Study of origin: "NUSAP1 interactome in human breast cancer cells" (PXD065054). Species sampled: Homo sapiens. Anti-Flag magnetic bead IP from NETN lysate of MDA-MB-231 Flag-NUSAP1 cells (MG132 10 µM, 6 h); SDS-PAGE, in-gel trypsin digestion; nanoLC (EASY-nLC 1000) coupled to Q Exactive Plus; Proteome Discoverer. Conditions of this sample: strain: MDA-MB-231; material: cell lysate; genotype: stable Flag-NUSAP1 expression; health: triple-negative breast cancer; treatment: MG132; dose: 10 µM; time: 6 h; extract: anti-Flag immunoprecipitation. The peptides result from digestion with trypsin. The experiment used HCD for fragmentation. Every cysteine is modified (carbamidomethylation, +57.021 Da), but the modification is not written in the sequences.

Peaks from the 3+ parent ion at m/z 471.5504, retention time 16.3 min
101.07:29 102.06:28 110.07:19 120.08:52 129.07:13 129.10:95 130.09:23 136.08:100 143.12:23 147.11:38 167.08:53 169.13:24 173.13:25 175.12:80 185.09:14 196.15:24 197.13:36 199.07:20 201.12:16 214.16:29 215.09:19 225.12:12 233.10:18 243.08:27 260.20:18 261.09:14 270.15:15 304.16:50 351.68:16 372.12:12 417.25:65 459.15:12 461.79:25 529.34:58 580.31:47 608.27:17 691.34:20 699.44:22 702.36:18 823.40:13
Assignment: EMESIDQYIER (99%)
Modified residues: none
Chemical formula: C59H93N15O23S
Mass error: +0.3 ppm
Cleavages seen: 6 of 10
Protein: Nucleolar and spindle-associated protein 1 (NUSAP1, Q9BXS6)
Protein positions: 195-205
Observed mass: 1411.629 Da
Stretches of unproven order: E1-M2, E3-I5, D6-Q7
Assignments: {"immonium Y": 136.08, "y1": 175.12, "y3": 417.25, "y2": 304.16, "y4": 580.31, "immonium Q": 101.07, "a1": 102.06, "b2-18": 243.08, "y5-17": 691.34, "a2": 233.10, "b2": 261.09, "y6": 823.40, "b3-18": 372.12, "b4-18": 459.15}